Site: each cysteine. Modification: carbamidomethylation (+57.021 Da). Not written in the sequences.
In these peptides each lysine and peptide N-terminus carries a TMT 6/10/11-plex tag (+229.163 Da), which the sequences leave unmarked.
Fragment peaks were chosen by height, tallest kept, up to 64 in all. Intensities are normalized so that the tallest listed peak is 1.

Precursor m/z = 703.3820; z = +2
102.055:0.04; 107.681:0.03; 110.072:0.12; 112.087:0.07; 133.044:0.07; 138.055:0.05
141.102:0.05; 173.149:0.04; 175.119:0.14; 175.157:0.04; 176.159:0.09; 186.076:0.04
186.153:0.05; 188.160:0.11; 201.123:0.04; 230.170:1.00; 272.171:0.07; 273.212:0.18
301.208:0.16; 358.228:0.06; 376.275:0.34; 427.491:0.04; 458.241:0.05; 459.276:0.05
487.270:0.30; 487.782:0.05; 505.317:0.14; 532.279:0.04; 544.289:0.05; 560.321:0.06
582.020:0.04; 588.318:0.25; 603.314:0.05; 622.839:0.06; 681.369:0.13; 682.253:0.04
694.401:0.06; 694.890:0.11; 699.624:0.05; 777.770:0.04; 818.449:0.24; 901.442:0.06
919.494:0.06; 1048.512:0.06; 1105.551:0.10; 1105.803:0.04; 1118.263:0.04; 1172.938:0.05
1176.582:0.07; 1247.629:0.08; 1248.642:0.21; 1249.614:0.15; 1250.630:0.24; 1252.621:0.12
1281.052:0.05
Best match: AGETPSEEK
Match probability: 0.99
Other possibilities: -
Chemical formula: C54[13C]8H102N12[15N]2O22; Precursor mass error: -0.5 ppm; Share of listed intensity explained: 51%; Bonds covered: 6 of 8
Peak labels:
y1 +K: 376.275
y2 +E: 505.317
y5 +PSE: 818.449
y6 +T: 919.494
y8 +GE: 1105.551
b1 +A: 301.208
b2 +G: 358.228
b3 +E: 487.270
b4 +T: 588.318
b7 +PSE: 901.442
a1: 273.212
a3: 459.276
a4: 560.321
imm(E): 102.055
tag ion: 230.170

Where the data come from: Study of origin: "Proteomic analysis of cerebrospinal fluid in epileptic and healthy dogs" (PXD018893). The specimen is from Canis lupus familiaris. The proteins had been digested by trypsin. The spectra were recorded on Q Exactive Plus.